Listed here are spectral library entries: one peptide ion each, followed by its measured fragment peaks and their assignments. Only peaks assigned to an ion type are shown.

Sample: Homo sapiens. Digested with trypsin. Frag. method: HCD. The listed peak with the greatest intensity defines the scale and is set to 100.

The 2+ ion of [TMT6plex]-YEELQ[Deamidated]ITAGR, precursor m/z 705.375
112.087,11% imm(R-NH3)
136.076,12% imm(Y)
145.097,4% internal TA-CO
157.108,2% y1-H2O
158.092,22% y1-NH3
173.092,6% internal TA
175.119,44% y1
187.144,3% internal IT-CO
197.128,7% internal IT-H2O
215.114,18% y2-NH3
215.139,8% internal IT
225.124,2% internal EL-H2O
230.170,73% tag ion
232.140,8% y2
243.133,6% internal EL
259.093,5% internal EE
286.151,11% y3-NH3
303.178,10% y3
354.164,3% internal EEL-H2O
365.239,16% a1
372.176,6% internal EEL
387.198,6% y4-NH3
393.234,18% b1
404.225,12% y4
494.282,7% a2
501.218,4% internal EELQ[Deamidated]
517.309,28% y5
522.276,20% b2
623.322,10% a3
646.352,8% y6
651.319,53% b3
696.374,9% parent-H2O 2+
736.408,7% a4
759.437,22% y7
764.403,43% b4
865.452,13% a5
870.469,3% y8-H2O
875.436,2% b5-H2O
888.479,22% y8
893.447,100% b5
978.535,3% a6
999.513,4% y9-H2O
1006.532,21% b6
1017.523,27% y9
1089.567,8% b7-H2O
1107.579,11% b7
1160.605,3% b8-H2O
1178.617,3% b8
Certainty: secure

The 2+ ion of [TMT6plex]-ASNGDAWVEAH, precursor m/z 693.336
110.071,49% imm(H)
156.077,100% y1
159.092,50% imm(W)
209.103,9% y2-H2O
227.114,29% y2
229.118,3% internal VE
230.170,18% tag ion
244.093,4% internal GDA
258.124,2% internal AW
273.212,4% a1
301.207,7% b1
338.145,8% y3-H2O
356.156,9% y3
357.193,1% internal AWV
388.239,4% b2
455.225,3% y4
474.288,1% a3
502.282,5% b3
559.303,4% b4
641.304,1% y5
657.301,3% b5-NH3
674.331,62% b5
712.339,1% y6
717.371,5% a6
728.338,2% b6-NH3
745.368,79% b6
903.452,23% a7
913.437,2% b7-H2O
931.446,48% b7
1002.522,3% a8
1030.514,14% b8
1131.566,2% a9
1159.558,14% b9
1230.599,3% b10
Certainty: secure

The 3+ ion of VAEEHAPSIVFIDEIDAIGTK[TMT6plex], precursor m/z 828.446
110.071,50% imm(H)
120.081,99% imm(F)
143.118,6% a2
157.098,5% internal PS-CO
171.113,8% b2
185.092,8% internal PS
201.088,6% internal AE
201.124,9% internal SI
215.139,9% internal EI-CO
217.082,12% internal DE-CO
229.119,19% internal ID
230.170,47% tag ion
233.164,11% internal FI-CO
242.150,10% internal AIG
243.133,5% internal EI
245.077,26% internal DE
261.160,9% internal FI
298.177,8% internal PSI
300.156,7% b3
358.162,13% internal IDE
376.189,17% internal FID
376.275,48% y1
467.735,9% b9 2+
473.186,7% internal DEID
475.255,6% internal VFID
477.324,22% y2
516.333,10% y3-H2O
517.273,7% b10 2+
534.345,100% y3
566.257,9% b5
609.300,9% a6
637.294,49% b6
647.430,29% y4
718.469,16% y5
795.420,8% y20 3+
821.381,9% b8
833.492,23% y6
906.473,9% a9
916.456,11% b9-H2O
934.462,36% b9
1033.530,47% b10
1180.601,21% b11
Certainty: secure